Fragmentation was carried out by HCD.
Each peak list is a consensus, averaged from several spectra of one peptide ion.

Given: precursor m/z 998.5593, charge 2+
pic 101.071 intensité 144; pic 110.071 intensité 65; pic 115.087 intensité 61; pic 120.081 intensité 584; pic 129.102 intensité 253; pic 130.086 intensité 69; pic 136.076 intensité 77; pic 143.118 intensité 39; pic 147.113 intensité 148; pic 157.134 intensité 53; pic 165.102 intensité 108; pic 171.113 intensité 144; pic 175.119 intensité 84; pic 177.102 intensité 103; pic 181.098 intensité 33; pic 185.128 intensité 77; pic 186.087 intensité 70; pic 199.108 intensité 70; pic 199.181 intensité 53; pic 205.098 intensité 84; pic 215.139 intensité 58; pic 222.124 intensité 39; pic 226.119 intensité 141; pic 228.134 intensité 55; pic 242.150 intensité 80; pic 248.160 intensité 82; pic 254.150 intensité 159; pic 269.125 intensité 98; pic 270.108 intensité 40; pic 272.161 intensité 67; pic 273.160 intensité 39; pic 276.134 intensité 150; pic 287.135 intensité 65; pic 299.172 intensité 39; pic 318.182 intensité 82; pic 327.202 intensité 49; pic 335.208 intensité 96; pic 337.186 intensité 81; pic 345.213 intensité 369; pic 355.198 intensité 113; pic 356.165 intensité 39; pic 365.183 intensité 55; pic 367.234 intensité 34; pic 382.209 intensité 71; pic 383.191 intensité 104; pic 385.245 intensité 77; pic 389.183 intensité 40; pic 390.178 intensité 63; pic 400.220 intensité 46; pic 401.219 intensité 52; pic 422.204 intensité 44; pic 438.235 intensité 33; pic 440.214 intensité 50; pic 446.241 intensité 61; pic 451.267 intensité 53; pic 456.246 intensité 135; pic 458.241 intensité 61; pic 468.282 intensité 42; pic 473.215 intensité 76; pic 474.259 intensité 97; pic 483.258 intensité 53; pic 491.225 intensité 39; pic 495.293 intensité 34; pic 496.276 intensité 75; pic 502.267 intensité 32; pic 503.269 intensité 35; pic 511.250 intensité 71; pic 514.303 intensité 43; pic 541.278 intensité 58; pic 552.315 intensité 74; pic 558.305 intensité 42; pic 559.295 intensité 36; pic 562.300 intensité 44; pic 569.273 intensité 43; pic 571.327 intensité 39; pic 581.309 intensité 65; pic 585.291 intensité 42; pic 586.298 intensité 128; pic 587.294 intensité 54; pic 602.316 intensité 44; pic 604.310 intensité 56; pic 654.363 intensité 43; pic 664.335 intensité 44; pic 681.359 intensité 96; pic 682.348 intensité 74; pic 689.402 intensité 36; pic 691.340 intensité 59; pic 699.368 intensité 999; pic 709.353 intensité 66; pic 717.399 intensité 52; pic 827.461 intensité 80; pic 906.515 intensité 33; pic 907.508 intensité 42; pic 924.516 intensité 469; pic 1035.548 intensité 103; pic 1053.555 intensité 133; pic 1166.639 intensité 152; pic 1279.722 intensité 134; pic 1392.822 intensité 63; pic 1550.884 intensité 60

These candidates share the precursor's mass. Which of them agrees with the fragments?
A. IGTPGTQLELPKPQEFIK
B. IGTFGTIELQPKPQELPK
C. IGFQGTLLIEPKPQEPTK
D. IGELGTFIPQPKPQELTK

Option C, IGFQGTLLIEPKPQEPTK. The b and y ions that match come to 3 for A, 3 for B, 19 for C and 4 for D.

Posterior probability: 99%
Annotation:
| m/z | ion |
|---|---|
| 699.368 | y6 |
| 120.081 | imm. F |
| 924.516 | y8 |
| 345.213 | y3 |
| 129.102 | y1-H2O |
| 254.150 | internal-GTL-H2O |
| 1166.639 | y10 |
| 276.134 | internal-FQ |
| 147.113 | y1 |
| 171.113 | b2 |
| 101.071 | imm. Q |
| 226.119 | internal-PQ |
| 456.246 | y4-H2O |
| 1279.722 | y11 |
| 1053.555 | y9 |
| 586.298 | b6-H2O |
| 355.198 | internal-EPK |
| 177.102 | internal-GF-CO |
| 1035.548 | y9-H2O |
| 269.125 | internal-QGT-H2O |
| 474.259 | y4 |
| 681.359 | y6-H2O |
| 205.098 | internal-GF |
| 318.182 | b3 |
| 248.160 | y2 |
| 337.186 | internal-EPK-H2O |
| 827.461 | y7 |
| 385.245 | internal-GTLL |
| 682.348 | y6-NH3 |
| 199.108 | internal-PT |
| 186.087 | internal-QG |
| 130.086 | y1-NH3 |
| 272.161 | internal-GTL |
| 287.135 | internal-QGT |
| 390.178 | internal-GFQG |
| 1392.822 | y12 |
| 446.241 | b4 |
| 1550.884 | y14 |
| 215.139 | internal-TL |
| 604.310 | b6 |
| 587.294 | b6-H2O 13C |
| 451.267 | internal-PKPQ |
| 483.258 | internal-KPQE |
| 717.399 | b7 |
| 327.202 | y3-H2O |
| 400.220 | internal-QGTL |
| 602.316 | y5 |
| 585.291 | y5-NH3 |
| 468.282 | internal-IEPK |
| 143.118 | a2 |
| 689.402 | a7 |
| 503.269 | b5 |
| 181.098 | internal-PT-H2O |
| 906.515 | y8-H2O |